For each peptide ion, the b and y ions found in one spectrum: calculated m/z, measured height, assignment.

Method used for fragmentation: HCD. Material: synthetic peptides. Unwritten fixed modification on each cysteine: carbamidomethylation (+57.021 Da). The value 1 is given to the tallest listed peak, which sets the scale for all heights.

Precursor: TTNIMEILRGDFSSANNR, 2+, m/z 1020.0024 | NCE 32
175.119|0.25 = y1
675.350|0.50 = y12++
795.374|1.00 = y7
967.423|0.50 = y9
1244.630|0.75 = b11

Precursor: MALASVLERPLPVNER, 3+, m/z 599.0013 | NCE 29
175.119|0.02 = y1
203.085|0.24 = b2
316.169|0.11 = b3
387.206|0.02 = b4
490.785|0.04 = y8++
555.307|0.04 = y9++
611.849|0.16 = y10++
614.326|0.03 = y5
661.383|0.14 = y11++
704.899|0.69 = y12++
740.418|0.93 = y13++
796.960|1.00 = y14++
824.462|0.04 = y7
832.478|0.55 = y15++

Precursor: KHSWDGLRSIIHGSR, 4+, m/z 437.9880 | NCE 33
175.119|0.58 = y1
177.100|0.01 = b3++
228.138|0.01 = y6+++
228.619|0.61 = y4++
262.151|0.07 = y2
266.161|0.11 = b2
285.161|0.08 = y5++
319.172|1.00 = y3
365.884|0.51 = y10+++
385.219|0.05 = y7++
404.227|0.04 = y11+++
456.231|0.58 = y4
463.270|0.02 = y8++
466.253|0.10 = y12+++
495.264|0.25 = y13+++
519.812|0.02 = y9++
534.273|0.05 = b9++
540.950|0.67 = y14+++
548.323|0.74 = y10++
569.315|0.14 = y5
590.815|0.17 = b10++
605.836|0.77 = y11++
647.357|0.08 = b11++
654.299|0.05 = b5
698.876|0.29 = y12++
742.392|0.43 = y13++
769.432|0.05 = y7

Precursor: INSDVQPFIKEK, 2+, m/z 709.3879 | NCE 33
147.113|0.08 = y1
228.134|0.47 = b2
276.155|0.12 = y2
315.166|0.07 = b3
404.250|0.33 = y3
430.193|0.19 = b4
517.334|0.12 = y4
529.262|0.07 = b5
552.308|0.01 = y9++
595.824|0.08 = y10++
652.846|0.19 = y11++
657.320|0.05 = b6
664.403|0.06 = y5
761.456|1.00 = y6
889.514|0.10 = y7
901.441|0.03 = b8
988.583|0.18 = y8
1103.609|0.14 = y9
1190.642|0.34 = y10
1271.663|0.01 = b11
1304.684|0.10 = y11

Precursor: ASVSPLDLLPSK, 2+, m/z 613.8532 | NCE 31
147.113|0.10 = y1
159.076|0.18 = b2
234.145|0.05 = y2
258.145|0.14 = b3
331.198|0.70 = y3
345.177|0.25 = b4
441.768|0.68 = y8++
444.282|0.14 = y4
485.284|0.27 = y9++
557.366|0.10 = y5
670.341|0.01 = b7
672.393|0.18 = y6
783.425|0.01 = b8
785.477|0.12 = y7
882.529|1.00 = y8
896.509|0.01 = b9
969.562|0.67 = y9
1068.630|0.12 = y10
1155.662|0.01 = y11